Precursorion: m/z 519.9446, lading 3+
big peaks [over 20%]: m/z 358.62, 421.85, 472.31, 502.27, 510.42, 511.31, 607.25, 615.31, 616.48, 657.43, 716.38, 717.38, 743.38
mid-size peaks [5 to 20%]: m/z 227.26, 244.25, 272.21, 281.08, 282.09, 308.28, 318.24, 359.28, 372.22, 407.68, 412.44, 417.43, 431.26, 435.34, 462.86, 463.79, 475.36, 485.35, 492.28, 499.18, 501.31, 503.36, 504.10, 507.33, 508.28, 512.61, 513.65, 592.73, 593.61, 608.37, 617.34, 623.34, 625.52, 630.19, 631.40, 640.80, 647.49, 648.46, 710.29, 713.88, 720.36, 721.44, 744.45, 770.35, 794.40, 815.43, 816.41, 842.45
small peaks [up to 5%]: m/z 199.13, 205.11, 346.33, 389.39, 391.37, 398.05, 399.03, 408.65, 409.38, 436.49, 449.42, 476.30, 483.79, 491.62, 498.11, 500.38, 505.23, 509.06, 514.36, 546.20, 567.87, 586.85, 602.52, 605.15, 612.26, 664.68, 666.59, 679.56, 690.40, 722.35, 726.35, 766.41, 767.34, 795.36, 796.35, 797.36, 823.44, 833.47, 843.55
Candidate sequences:
1) ILEC[+57.0215]NLVTPEELK | 99%
Calculated mass: 1556.8120 Da
Mass error: -0.0 ppm
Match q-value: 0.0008
Fragment matches: a2 = 199.13 | b2 = 227.26 | y5^2+ = 308.28 | y6^2+ = 358.62 | b6^2+ or y3-17 = 372.22 | b7^2+ = 421.85 | b8^2+ = 472.31 | b5-18 = 612.26 | y5 = 615.31 | b5 = 630.19 | b11-18^2+ = 640.80 | y11-18^2+ = 657.43 | y6 = 716.38 | y6 iso1 = 717.38 | b6 = 743.38 | b6 iso1 = 744.45 | y7 = 815.43 | y7 iso1 = 816.41 | b7 = 842.45 | b7 iso1 = 843.55

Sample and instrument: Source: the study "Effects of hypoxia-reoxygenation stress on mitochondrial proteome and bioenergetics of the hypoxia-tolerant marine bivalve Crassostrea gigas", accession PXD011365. Sample source (organism): Magallana gigas. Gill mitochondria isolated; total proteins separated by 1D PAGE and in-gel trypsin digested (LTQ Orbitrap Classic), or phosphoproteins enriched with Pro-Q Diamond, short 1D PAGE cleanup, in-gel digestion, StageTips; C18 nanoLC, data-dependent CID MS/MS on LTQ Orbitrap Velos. Sample details: material: gill mitochondria; extract: phosphoprotein-enriched mitochondrial proteins. Digest: trypsin. The fragment scans are low resolution (about ±0.5 m/z).